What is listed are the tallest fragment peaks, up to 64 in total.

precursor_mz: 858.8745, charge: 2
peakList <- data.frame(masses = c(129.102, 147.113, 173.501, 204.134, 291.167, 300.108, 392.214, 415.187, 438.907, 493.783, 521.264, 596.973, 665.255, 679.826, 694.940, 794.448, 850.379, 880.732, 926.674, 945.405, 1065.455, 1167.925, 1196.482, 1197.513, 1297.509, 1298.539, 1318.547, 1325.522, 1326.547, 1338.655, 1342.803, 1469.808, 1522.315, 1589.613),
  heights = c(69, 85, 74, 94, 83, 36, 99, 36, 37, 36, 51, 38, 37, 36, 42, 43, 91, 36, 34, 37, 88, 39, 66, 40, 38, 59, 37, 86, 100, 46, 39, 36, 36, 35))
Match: C[Pyro-carbamidomethyl]RLQTMYEMETSGK
Confidence in the match: 0.70
Peaks accounted for: {"y4": 392.214, "y2": 204.134, "b8": 1065.455, "b10": 1325.522, "y1": 147.113, "y3": 291.167, "y1-H2O": 129.102, "b9": 1196.482, "y5": 521.264, "b2": 300.108}

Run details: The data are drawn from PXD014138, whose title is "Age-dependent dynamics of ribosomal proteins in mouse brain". The sample material stems from Mus musculus. The sample: strain: CD-1 IGS. Peptides were generated by digestion with trypsin. Instrument of acquisition: Orbitrap Fusion.